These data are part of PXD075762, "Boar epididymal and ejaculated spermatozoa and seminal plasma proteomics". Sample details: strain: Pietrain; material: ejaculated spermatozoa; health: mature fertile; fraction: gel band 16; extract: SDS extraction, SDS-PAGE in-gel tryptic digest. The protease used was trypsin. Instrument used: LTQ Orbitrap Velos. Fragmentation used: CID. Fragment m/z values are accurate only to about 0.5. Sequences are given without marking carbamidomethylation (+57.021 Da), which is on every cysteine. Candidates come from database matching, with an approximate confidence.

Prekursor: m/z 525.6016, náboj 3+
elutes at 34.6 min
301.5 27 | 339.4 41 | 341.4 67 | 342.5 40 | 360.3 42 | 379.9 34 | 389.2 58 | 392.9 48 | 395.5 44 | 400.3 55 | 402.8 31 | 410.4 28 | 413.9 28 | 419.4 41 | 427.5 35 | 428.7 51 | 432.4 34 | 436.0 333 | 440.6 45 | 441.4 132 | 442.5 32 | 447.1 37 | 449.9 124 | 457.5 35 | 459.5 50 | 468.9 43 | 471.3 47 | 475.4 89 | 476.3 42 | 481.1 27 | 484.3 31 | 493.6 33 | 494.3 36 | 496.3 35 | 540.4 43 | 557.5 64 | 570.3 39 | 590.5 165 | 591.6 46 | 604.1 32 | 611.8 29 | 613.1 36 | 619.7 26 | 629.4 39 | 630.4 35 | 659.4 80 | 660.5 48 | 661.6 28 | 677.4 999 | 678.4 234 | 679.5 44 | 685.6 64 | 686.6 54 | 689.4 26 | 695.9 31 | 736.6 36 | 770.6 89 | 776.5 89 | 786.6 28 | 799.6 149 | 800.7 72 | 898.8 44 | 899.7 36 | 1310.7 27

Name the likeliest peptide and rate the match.
KLVTDQNVSDNWR
Estimated confidence: 99%
Other contenders: none

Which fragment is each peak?
341.4 (b3), 449.9 (b8++), 475.4 (y3), 493.6 (b9++), 540.4 (b5-NH3), 557.5 (b5), 590.5 (y4), 591.6 (y4 isotope), 659.4 (y5-H2O), 677.4 (y5), 678.4 (y5 isotope), 685.6 (b6), 776.5 (y6), 799.6 (b7), 800.7 (b7 isotope), 898.8 (b8)

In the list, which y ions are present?
y3, y4, y5 and y6.